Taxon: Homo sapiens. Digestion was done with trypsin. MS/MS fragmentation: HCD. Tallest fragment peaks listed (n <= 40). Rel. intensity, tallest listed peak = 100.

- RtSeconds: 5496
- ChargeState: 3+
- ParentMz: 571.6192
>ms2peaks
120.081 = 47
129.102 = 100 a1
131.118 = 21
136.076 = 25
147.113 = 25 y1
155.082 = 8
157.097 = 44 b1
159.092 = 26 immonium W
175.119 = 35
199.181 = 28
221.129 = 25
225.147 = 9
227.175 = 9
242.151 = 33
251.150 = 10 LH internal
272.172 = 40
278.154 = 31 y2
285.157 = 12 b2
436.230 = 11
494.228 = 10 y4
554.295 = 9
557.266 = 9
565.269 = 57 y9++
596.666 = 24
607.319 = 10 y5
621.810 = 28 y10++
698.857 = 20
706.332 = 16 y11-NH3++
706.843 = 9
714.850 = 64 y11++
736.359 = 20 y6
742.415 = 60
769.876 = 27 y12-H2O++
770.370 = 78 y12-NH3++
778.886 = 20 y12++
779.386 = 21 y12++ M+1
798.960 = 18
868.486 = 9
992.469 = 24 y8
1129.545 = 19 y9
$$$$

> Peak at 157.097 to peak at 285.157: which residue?
The residue matching the gap of 128.060 is glutamine (Q), residue mass 128.059.

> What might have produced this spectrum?
(+43.01)-LQWLHQQELSEMK
Probability correct: 0.99

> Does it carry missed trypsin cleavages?
None were missed.

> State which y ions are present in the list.
y1, y2, y4, y5, y6, y8, y9, y10, y11 and y12.

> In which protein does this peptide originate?
MYND-type zinc finger-containing chromatin reader ZMYND8 (ZMYND8, Q9ULU4), residues 970 to 982.